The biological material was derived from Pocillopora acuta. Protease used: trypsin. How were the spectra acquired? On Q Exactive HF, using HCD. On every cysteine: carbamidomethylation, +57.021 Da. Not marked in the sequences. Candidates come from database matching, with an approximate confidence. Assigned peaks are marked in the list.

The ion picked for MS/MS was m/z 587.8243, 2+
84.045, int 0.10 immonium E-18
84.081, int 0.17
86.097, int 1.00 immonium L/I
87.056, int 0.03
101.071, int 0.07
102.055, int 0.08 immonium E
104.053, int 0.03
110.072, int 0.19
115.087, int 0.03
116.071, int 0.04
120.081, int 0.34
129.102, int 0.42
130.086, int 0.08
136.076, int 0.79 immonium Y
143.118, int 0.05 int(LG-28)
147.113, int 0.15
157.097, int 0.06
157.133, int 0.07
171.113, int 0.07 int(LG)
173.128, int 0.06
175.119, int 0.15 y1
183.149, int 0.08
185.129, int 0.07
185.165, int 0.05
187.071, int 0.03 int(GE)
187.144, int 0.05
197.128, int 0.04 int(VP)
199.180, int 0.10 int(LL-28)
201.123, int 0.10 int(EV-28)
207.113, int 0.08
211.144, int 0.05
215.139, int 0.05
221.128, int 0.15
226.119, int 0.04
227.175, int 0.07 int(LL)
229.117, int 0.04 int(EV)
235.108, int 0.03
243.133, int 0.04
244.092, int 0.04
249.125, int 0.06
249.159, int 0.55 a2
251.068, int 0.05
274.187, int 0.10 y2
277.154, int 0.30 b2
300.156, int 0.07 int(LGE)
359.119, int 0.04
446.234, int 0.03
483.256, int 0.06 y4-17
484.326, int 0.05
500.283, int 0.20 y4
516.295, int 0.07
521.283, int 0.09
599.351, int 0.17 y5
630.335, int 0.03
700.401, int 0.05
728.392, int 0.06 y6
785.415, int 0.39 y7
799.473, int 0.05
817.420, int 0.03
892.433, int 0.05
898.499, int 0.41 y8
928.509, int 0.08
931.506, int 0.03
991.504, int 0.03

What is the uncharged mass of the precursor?
1173.634 Da, i.e. (m/z − 1.00728) × 2.

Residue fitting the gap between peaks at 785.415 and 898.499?
Between the peaks lies a gap of 113.084, matching leucine or isoleucine (L/I), for which the residue mass is 113.084.

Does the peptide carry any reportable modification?
No reportable modification.

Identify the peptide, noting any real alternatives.
YLLGEVPEVR, confident

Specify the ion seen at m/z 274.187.
The peak at m/z 274.187 is y2: the last 2 residues (VR), charge 1+.